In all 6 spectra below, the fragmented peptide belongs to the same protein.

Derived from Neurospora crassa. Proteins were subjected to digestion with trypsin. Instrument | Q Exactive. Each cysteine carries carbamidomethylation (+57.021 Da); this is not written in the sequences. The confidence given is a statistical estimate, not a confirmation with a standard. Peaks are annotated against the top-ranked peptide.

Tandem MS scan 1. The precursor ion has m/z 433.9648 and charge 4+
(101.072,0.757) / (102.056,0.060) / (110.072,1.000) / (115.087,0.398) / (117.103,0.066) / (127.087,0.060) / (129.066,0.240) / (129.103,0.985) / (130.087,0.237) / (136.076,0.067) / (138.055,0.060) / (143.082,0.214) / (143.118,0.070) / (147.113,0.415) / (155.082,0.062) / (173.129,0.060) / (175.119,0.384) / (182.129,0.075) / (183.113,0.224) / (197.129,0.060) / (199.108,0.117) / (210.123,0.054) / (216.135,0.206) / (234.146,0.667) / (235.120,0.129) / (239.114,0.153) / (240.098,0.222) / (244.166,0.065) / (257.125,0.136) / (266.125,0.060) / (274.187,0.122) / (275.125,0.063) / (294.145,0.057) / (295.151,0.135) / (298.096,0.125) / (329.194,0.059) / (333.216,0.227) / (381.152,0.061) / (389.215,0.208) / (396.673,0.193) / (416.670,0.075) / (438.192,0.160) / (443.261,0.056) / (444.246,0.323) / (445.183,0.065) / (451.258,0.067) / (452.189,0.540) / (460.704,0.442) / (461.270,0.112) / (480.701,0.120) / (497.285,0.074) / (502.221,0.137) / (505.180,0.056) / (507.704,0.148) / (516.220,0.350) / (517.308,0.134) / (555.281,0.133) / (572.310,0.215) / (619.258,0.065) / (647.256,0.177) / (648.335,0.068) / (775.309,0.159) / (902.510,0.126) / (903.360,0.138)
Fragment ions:
110.07 → immonium H
129.10 → y1-H2O
101.07 → immonium Q
234.15 → y2
452.19 → b8 2+
147.11 → y1
115.09 → a2
516.22 → b9 2+
444.25 → y4-NH3
130.09 → y1-NH3
333.22 → y3
240.10 → b3-H2O
572.31 → y5-NH3
143.08 → b2
216.14 → y2-H2O
647.26 → b6
775.31 → b7
507.70 → b9-NH3 2+
903.36 → b8
257.13 → int QQ
461.27 → y4
619.26 → a6
275.13 → int HH
266.13 → int HQ
505.18 → int DDHH
443.26 → y4-H2O
Top candidate: AADDHHQQQLQQVSK
Reliability: confident, 99%

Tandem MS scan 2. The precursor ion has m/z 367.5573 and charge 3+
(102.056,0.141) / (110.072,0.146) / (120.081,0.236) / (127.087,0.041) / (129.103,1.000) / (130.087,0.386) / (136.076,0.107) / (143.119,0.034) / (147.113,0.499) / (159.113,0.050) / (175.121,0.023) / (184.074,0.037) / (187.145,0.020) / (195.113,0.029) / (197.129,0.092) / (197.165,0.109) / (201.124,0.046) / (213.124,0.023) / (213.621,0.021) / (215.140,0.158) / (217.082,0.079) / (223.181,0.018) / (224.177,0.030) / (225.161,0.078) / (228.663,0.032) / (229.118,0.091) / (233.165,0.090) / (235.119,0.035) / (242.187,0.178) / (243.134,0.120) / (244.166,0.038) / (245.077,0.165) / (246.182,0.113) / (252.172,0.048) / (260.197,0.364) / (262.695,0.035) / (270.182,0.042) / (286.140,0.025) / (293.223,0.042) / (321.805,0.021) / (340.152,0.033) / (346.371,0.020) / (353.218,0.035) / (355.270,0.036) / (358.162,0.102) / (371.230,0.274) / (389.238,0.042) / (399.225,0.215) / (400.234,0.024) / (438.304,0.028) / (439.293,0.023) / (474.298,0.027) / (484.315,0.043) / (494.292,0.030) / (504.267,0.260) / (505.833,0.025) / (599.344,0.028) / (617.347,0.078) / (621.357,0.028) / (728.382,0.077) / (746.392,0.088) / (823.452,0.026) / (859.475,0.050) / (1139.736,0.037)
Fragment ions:
129.10 → y1-H2O
147.11 → y1
130.09 → y1-NH3
260.20 → y2
371.23 → y3-H2O
504.27 → y4
242.19 → b2
102.06 → immonium E
358.16 → int ELD
746.39 → y6
225.16 → b2-NH3
617.35 → y5
728.38 → y6-H2O
859.48 → y7
484.32 → b4
389.24 → y3
355.27 → b3
340.15 → int ELD-H2O
494.29 → y8 2+
224.18 → b2-H2O
599.34 → y5-H2O
823.45 → b7-H2O
Top candidate: IKLELDELK
Reliability: confident, 99%

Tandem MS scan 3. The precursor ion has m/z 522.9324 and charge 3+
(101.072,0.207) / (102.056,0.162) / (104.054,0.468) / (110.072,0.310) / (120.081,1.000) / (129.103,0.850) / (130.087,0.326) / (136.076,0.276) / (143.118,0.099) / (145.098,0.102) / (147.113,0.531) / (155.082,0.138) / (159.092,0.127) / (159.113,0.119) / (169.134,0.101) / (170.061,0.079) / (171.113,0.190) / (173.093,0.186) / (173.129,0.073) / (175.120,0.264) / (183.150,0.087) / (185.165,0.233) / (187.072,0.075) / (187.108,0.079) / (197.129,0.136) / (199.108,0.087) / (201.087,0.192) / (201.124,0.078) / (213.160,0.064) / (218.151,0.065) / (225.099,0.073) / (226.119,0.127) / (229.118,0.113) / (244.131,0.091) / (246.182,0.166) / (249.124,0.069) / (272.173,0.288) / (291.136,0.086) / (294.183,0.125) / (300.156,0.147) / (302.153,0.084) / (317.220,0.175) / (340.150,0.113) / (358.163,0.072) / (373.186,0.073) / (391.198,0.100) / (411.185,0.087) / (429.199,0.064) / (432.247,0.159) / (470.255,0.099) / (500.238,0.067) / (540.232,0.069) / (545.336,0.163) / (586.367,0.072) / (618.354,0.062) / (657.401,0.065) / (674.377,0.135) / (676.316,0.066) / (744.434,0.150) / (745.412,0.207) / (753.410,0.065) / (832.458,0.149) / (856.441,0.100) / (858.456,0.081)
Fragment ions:
120.08 → immonium F
129.10 → y1-H2O
147.11 → y1
104.05 → immonium M
130.09 → y1-NH3
101.07 → immonium Q
745.41 → y7
317.22 → y3
246.18 → y2
545.34 → y5
102.06 → immonium E
432.25 → y4
300.16 → int LDA
674.38 → y6
159.11 → y3 2+
340.15 → int ELD-H2O
856.44 → y8-NH3
391.20 → int DKF
358.16 → int ELD
676.32 → b6-H2O
429.20 → int AELD
Top candidate: MDKFTAQAELDAVK
Reliability: confident, 99%

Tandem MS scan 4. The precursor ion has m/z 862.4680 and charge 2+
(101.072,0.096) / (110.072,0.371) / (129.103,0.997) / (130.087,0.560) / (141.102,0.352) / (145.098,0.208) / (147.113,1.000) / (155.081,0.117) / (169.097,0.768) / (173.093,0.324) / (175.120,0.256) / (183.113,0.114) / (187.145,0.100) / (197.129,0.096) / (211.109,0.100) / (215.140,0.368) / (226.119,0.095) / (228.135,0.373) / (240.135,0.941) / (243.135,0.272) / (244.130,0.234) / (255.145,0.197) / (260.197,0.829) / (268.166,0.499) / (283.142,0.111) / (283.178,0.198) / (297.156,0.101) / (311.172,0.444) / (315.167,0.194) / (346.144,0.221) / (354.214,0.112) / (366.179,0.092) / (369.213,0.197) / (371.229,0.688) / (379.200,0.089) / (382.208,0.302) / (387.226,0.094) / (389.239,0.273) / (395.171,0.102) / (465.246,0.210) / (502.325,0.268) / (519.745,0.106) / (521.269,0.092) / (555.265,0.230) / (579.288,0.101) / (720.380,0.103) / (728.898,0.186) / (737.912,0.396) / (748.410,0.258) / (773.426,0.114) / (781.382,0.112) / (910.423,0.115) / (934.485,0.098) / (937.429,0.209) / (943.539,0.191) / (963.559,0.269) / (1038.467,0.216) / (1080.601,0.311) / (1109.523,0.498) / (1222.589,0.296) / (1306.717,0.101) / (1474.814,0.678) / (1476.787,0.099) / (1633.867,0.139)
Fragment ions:
147.11 → y1
129.10 → y1-H2O
260.20 → y2
371.23 → y3-H2O
130.09 → y1-NH3
268.17 → b3-H2O
1109.52 → b10
110.07 → immonium H
215.14 → int TL
173.09 → b2
1080.60 → y9
1222.59 → b11
389.24 → y3
243.14 → int IE
502.33 → y4
555.27 → b10 2+
1038.47 → b9
145.10 → a2
369.21 → b4-H2O
943.54 → y8
155.08 → b2-H2O
910.42 → b8
781.38 → b7
519.75 → b9 2+
187.15 → int TL-CO
101.07 → immonium Q
197.13 → int TL-H2O
387.23 → b4
Top candidate: ATLTEQHEQALIELK
Reliability: confident, 99%

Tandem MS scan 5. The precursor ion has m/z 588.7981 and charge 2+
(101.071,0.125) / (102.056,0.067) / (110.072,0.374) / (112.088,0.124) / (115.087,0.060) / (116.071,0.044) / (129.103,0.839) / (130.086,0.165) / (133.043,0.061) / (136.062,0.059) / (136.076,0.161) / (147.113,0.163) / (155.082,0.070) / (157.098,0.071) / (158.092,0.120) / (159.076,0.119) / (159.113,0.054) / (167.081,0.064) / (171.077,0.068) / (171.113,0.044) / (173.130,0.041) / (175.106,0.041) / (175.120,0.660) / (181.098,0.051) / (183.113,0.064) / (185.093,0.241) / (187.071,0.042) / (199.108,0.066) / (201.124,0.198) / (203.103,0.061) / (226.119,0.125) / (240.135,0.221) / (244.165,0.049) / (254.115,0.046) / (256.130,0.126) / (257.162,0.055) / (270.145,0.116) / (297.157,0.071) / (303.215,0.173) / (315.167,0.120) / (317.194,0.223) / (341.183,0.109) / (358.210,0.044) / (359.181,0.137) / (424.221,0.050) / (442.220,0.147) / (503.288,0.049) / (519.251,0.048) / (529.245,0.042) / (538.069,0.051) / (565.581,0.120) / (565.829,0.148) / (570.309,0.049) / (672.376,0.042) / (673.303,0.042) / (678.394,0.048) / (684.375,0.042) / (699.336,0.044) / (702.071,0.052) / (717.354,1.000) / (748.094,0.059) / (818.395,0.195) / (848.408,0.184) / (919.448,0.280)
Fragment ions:
717.35 → y7
175.12 → y1
919.45 → y9
317.19 → y3
240.14 → b3-H2O
818.40 → y8
359.18 → y7 2+
112.09 → immonium R-NH3
158.09 → y1-NH3
159.08 → b2
341.18 → b4-H2O
519.25 → y5
699.34 → y7-H2O
Top candidate: ASVTTPTSDAAR
Reliability: confident, 99%

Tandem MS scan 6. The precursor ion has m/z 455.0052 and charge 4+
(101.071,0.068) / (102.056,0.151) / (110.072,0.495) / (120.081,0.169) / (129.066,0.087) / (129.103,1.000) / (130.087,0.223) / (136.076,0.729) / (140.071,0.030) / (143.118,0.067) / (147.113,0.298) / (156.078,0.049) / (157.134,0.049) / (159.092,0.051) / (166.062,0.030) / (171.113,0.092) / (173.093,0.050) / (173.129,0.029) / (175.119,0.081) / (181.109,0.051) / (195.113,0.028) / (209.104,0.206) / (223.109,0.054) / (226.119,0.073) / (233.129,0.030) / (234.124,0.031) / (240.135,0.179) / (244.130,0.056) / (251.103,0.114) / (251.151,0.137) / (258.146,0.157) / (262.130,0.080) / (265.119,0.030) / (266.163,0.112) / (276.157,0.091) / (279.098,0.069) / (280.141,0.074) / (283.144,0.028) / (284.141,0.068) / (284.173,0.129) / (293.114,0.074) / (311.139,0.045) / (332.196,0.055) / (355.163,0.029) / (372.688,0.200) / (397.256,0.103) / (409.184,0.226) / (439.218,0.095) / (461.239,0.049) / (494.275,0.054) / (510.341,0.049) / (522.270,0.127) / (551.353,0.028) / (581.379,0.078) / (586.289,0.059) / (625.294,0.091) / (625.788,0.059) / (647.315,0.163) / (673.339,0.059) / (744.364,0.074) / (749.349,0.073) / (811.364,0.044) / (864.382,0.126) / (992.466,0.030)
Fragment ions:
129.10 → y1-H2O
110.07 → immonium H
147.11 → y1
409.18 → b4
130.09 → y1-NH3
209.10 → b2
102.06 → immonium E
284.17 → y2
522.27 → b5
266.16 → y2-H2O
397.26 → y3
262.13 → b3-H2O
581.38 → y5
280.14 → b3
494.28 → a5
181.11 → a2
510.34 → y4
Top candidate: HAAELASAKEEVAILHK
Reliability: confident, 99%

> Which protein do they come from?
ELK domain-containing protein (NCU04826, Q7S6K9).

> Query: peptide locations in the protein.
ASVTTPTSDAAR (258-269), ATLTEQHEQALIELK (464-478), AADDHHQQQLQQVSK (752-766), IKLELDELK (945-953), MDKFTAQAELDAVK (1192-1205), HAAELASAKEEVAILHK (1268-1284).

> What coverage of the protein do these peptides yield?
Residue count: 82 covered of 1422 total (6%).